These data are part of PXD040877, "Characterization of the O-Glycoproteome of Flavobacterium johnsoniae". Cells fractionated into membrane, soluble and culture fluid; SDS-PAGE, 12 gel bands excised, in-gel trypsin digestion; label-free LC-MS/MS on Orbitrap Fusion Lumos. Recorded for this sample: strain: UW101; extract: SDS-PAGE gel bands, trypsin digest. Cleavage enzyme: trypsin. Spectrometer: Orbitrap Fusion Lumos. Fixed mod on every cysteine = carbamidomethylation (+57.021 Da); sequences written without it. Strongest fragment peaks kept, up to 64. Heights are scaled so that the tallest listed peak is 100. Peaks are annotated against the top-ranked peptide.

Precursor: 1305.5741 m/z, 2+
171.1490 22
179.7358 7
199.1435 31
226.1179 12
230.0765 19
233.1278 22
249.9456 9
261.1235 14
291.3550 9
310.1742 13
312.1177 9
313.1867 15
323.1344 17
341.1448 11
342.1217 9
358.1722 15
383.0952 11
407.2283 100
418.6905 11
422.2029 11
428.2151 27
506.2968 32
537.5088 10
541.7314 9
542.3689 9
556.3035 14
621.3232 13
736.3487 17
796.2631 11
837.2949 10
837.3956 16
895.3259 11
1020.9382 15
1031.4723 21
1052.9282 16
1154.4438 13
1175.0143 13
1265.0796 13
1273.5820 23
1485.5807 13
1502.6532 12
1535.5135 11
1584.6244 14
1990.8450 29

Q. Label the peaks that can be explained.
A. {"310.17": "y2", "407.23": "y3", "506.30": "y4", "621.32": "y5", "736.35": "y6", "837.40": "y7", "1031.47": "y9", "199.14": "b2", "313.19": "b3", "428.22": "b4", "556.30": "b5", "1052.93": "b18^2", "1502.65": "y13-CH4SO", "1990.85": "y17-CH4SO", "171.15": "a2", "1273.58": "precursor-CH4SO^2", "230.08": "int. ND", "233.13": "int. PY-CO", "261.12": "int. PY", "358.17": "int. NDK", "796.26": "int. PDFECM[+15.9949]"}

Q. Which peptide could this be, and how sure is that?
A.
- VVNDKPDFECM[+15.9949]VEGHTDDVPYK - very high

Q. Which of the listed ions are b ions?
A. b2, b3, b4, b5 and b18.

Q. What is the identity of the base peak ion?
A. The m/z 407.2283 peak is y3, meaning the last 3 residues (PYK), charge 1+.

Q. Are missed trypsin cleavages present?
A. No missed cleavages.